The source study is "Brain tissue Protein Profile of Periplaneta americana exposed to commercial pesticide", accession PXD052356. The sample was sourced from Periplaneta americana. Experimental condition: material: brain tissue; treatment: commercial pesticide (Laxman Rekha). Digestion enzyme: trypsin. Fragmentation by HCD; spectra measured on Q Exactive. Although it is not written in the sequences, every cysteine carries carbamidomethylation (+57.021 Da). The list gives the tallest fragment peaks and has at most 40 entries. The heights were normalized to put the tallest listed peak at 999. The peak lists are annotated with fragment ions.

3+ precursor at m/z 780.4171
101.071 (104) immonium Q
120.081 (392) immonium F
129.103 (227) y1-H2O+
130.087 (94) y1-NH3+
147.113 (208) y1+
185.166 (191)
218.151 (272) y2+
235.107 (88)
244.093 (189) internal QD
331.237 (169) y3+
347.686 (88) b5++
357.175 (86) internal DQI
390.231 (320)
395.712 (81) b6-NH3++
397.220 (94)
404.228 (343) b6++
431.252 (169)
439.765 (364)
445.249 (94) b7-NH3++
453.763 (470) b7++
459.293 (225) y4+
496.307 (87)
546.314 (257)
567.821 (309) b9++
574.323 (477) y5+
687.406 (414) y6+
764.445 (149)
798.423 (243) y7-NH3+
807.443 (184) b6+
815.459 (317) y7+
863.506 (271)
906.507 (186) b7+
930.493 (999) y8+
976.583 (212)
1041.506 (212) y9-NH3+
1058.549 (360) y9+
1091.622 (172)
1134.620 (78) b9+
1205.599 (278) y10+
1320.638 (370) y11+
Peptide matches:
  KK[Carbamyl]HQEIVIDFQDQIDQLAK, 55%
  K[Carbamyl]KHQEIVIDFQDQIDQLAK, 25%
  [Carbamyl]-KKHQEIVIDFQDQIDQLAK, 5%